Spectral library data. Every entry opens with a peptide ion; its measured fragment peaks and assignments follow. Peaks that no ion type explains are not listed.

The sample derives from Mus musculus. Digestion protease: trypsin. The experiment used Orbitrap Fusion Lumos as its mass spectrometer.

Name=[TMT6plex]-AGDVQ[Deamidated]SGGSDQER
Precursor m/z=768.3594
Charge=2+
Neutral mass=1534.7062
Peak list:
158.0920 | 87 = y1-NH3
175.1186 | 444 = y1
230.1697 | 471 = cleaved tag
273.2120 | 240 = a1
301.2070 | 229 = b1
358.2285 | 91 = b2
414.2084 | 95 = y3-H2O
415.1931 | 76 = y3-NH3
432.2195 | 910 = y3
473.2550 | 1000 = b3
572.3234 | 219 = b4
673.3713 | 102 = a5
701.3660 | 422 = b5
748.3213 | 116 = y7
759.3547 | 332 = precursor-H2O 2+
788.3980 | 179 = b6
835.3528 | 367 = y8
845.4184 | 100 = b7
902.4404 | 143 = b8
964.3949 | 175 = y9
989.4714 | 122 = b9
1063.4630 | 819 = y10
1086.4888 | 66 = b10-H2O
1104.4984 | 728 = b10
1178.4895 | 81 = y11
1232.5574 | 118 = b11
1235.5114 | 369 = y12
1361.5875 | 182 = b12
END
Probability: 99%

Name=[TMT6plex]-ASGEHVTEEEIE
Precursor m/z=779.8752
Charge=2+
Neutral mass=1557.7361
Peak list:
110.0712 | 250 = H immonium
148.0602 | 72 = y1
230.1699 | 110 = cleaved tag
231.0972 | 141 = int(TE)
241.0816 | 67 = int(EE-H2O)
259.0922 | 135 = int(EE)
261.1442 | 82 = y2
360.1399 | 126 = int(TEE)
388.1347 | 65 = int(EEE)
405.7185 | 466 = b6 2+
447.2370 | 524 = b7-H2O 2+
456.2422 | 544 = b7 2+
489.1823 | 119 = int(TEEE)
511.7582 | 404 = b8-H2O 2+
520.7634 | 633 = b8 2+
546.3078 | 115 = a4
574.3027 | 825 = b4
576.2795 | 174 = b9-H2O 2+
585.2846 | 1000 = b9 2+
640.8011 | 211 = b10-H2O 2+
649.8061 | 954 = b10 2+
683.3665 | 203 = a5
711.3616 | 923 = b5
782.4348 | 138 = a6
810.4294 | 449 = b6
911.4764 | 119 = b7
1040.5187 | 72 = b8
1169.5608 | 77 = b9
1298.6024 | 66 = b10
END
Probability: 99%

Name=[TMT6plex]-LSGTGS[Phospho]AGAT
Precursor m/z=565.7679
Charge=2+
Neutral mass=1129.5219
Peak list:
102.0548 | 77 = y1-H2O
120.0653 | 253 = y1
173.0917 | 304 = y2-H2O
191.1022 | 93 = y2
230.1131 | 322 = y3-H2O
230.1698 | 290 = cleaved tag
343.2539 | 169 = b1
430.2863 | 71 = b2
487.3072 | 207 = b3
588.3549 | 286 = b4
645.3766 | 179 = b5
714.3979 | 652 = b6-H3PO4
785.4346 | 486 = b7-H3PO4
842.4557 | 1000 = b8-H3PO4
913.4931 | 166 = b9-H3PO4
940.4329 | 144 = b8
END
Probability: 99%

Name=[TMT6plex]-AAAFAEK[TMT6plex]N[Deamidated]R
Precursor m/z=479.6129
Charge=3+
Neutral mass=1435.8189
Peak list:
120.0806 | 262 = F immonium
158.0922 | 114 = y1-NH3
175.1187 | 860 = y1
230.1699 | 1000 = cleaved tag
272.1351 | 230 = y2-H2O
273.1193 | 123 = y2-NH3
290.1458 | 428 = y2
301.2072 | 209 = b1
324.2055 | 422 = y3 2+
372.2442 | 273 = b2
443.2812 | 688 = b3
473.6098 | 109 = precursor-H2O 3+
487.3072 | 108 = int(EK[TMT6plex])
568.8166 | 276 = y8 2+
574.3477 | 326 = b7 2+
590.3499 | 596 = b4
630.3770 | 154 = y3-NH3
631.8605 | 750 = b8 2+
661.3870 | 259 = b5
759.4200 | 117 = y4-NH3
790.4295 | 276 = b6
830.4564 | 125 = y5-NH3
END
Probability: 99%